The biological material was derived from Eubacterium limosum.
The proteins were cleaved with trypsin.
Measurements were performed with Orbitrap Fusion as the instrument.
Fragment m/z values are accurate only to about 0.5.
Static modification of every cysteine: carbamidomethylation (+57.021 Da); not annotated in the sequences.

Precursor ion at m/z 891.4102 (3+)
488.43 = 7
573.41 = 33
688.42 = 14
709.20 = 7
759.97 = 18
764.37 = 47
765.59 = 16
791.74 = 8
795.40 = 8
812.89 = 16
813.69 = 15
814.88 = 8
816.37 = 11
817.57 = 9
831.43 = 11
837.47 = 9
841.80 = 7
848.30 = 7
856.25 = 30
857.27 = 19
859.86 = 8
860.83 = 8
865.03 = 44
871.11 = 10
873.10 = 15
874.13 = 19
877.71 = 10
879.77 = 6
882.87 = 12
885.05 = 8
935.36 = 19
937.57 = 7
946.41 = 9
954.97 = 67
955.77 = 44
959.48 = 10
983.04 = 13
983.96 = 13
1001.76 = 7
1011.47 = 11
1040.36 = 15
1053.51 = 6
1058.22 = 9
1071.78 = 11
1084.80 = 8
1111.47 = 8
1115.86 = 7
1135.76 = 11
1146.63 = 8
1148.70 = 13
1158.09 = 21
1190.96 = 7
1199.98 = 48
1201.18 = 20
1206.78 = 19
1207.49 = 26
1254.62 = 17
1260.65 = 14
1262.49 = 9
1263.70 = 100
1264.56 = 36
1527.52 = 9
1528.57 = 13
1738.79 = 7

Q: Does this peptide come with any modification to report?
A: Modifications to report: none.

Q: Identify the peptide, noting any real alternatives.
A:
1. IAGDMYIEFNEEDPLSCAEEVIK, probability 0.99

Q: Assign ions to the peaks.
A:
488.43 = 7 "y4"
573.41 = 33 "y10 2+"
688.42 = 14 "y6"
709.20 = 7 "?"
759.97 = 18 "y13 2+"
764.37 = 47 "b7 or b13 2+"
765.59 = 16 "?"
791.74 = 8 "?"
795.40 = 8 "?"
812.89 = 16 "b14 2+"
813.69 = 15 "?"
814.88 = 8 "?"
816.37 = 11 "?"
817.57 = 9 "?"
831.43 = 11 "y7-NH3"
837.47 = 9 "?"
841.80 = 7 "?"
848.30 = 7 "y7"
856.25 = 30 "?"
857.27 = 19 "?"
859.86 = 8 "?"
860.83 = 8 "?"
865.03 = 44 "?"
871.11 = 10 "?"
873.10 = 15 "?"
874.13 = 19 "?"
877.71 = 10 "?"
879.77 = 6 "?"
882.87 = 12 "?"
885.05 = 8 "?"
935.36 = 19 "y8"
937.57 = 7 "?"
946.41 = 9 "?"
954.97 = 67 "y16 2+"
955.77 = 44 "?"
959.48 = 10 "?"
983.04 = 13 "?"
983.96 = 13 "b17-H2O 2+"
1001.76 = 7 "?"
1011.47 = 11 "y17 2+"
1040.36 = 15 "b9"
1053.51 = 6 "?"
1058.22 = 9 "?"
1071.78 = 11 "?"
1084.80 = 8 "?"
1111.47 = 8 "?"
1115.86 = 7 "?"
1135.76 = 11 "?"
1146.63 = 8 "?"
1148.70 = 13 "b20-H2O 2+"
1158.09 = 21 "?"
1190.96 = 7 "?"
1199.98 = 48 "?"
1201.18 = 20 "?"
1206.78 = 19 "?"
1207.49 = 26 "?"
1254.62 = 17 "b22-H2O 2+"
1260.65 = 14 "y11"
1262.49 = 9 "?"
1263.70 = 100 "b22 2+"
1264.56 = 36 "?"
1527.52 = 9 "b13"
1528.57 = 13 "?"
1738.79 = 7 "?"

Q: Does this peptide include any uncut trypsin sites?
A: There are none.

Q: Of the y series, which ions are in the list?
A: y4, y6, y7, y8, y10, y11, y13, y16 and y17.

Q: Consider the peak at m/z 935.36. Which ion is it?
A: Peak m/z 935.36 -> y8: the last 8 residues (SCAEEVIK), charge 1+.